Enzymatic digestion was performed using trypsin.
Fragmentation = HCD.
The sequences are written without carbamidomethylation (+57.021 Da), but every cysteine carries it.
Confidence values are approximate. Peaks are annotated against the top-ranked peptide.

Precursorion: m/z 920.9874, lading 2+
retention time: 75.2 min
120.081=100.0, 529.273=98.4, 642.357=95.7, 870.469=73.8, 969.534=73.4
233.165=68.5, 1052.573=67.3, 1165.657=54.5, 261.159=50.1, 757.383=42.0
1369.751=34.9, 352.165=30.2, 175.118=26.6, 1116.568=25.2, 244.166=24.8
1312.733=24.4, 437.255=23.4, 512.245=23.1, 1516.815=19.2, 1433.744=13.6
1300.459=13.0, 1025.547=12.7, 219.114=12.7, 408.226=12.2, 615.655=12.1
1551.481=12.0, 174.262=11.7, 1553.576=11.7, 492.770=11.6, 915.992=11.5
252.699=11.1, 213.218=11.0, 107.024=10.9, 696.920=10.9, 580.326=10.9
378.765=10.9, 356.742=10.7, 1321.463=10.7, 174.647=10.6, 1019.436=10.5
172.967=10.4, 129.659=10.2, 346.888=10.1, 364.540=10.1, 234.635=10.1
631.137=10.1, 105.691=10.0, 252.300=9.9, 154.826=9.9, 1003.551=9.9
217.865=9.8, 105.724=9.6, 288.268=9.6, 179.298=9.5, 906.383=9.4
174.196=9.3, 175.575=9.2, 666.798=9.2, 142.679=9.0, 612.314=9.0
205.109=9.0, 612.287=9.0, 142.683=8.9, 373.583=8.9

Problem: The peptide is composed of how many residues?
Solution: Residues: 15.

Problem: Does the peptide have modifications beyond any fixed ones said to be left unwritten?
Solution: Yes, the peptide bears oxidation on M7.

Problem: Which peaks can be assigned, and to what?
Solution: 175.118 (y1 +R), 529.273 (y4 +PQE), 642.357 (y5 +I), 757.383 (y6 +D), 870.469 (y7 +L), 969.534 (y8 +V), 1116.568 (y9 +M[+15.9949]), 1433.744 (y12 +GFL), 261.159 (b2 +FL), 408.226 (b3 +F), 612.314 (b5 +GF), 512.245 (y4-NH3), 1052.573 (y9-CH4SO), 1165.657 (y10-CH4SO), 1369.751 (y12-CH4SO), 1516.815 (y13-CH4SO), 233.165 (a2), 352.165 (internal-FGF), 120.081 (Imm-F)

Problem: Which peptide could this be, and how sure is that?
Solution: FLFGFLM[+15.9949]VLDIPQER
How sure: 99%
Other possibilities: none in contention

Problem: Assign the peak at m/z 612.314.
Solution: At m/z 612.314: b5, corresponding to the first 5 residues (FLFGF), charge 1+.